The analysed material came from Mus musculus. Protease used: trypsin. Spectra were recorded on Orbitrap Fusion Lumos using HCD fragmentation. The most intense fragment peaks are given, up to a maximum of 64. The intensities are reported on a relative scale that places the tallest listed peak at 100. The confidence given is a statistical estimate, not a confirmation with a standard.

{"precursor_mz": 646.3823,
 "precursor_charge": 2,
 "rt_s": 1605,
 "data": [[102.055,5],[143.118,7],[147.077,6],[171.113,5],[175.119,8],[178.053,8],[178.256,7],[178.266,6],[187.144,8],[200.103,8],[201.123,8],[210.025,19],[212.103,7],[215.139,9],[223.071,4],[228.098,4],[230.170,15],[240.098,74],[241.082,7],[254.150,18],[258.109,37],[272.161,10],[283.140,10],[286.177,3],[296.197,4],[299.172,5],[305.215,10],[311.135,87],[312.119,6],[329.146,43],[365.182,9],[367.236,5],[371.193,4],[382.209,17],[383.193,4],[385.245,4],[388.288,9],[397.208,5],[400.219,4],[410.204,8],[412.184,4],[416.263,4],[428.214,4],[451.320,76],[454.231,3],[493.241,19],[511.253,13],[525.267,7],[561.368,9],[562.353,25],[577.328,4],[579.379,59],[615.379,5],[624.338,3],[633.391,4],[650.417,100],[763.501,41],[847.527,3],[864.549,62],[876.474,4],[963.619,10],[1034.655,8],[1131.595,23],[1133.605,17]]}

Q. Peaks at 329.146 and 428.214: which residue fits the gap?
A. Observed difference: 99.068. Matching residue: valine (V). Residue mass: 99.068.

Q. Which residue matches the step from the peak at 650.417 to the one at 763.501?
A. Between the peaks lies a gap of 113.084, matching leucine or isoleucine (L/I), for which the residue mass is 113.084.

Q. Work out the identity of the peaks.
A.
ion	m/z
a1	102.055
int AV-CO	143.118
int AV	171.113
int TL-CO	187.144
int QA	200.103
int VT	201.123
int TL	215.139
b2-H2O	240.098
b2-NH3	241.082
int AVT-H2O	254.150
b2	258.109
int AVT	272.161
int TLA	286.177
int QAV	299.172
intact tag	305.215
b3-H2O	311.135
b3-NH3	312.119
b3	329.146
int AVTL	385.245
a4	400.219
b4-H2O	410.204
b4	428.214
y1	451.320
b5-H2O	511.253
y2-H2O	561.368
y2-NH3	562.353
y2	579.379
b6-H2O	624.338
y3-NH3	633.391
y3	650.417
y4	763.501
y5-NH3	847.527
y5	864.549
y6	963.619
y7	1034.655

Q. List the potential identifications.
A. EQAVTLAQK[TMTpro]
Confidence: firm, 99%

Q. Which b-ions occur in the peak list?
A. b2, b3 and b4.

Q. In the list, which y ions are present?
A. y1, y2, y3, y4, y5, y6 and y7.

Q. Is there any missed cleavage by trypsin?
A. None.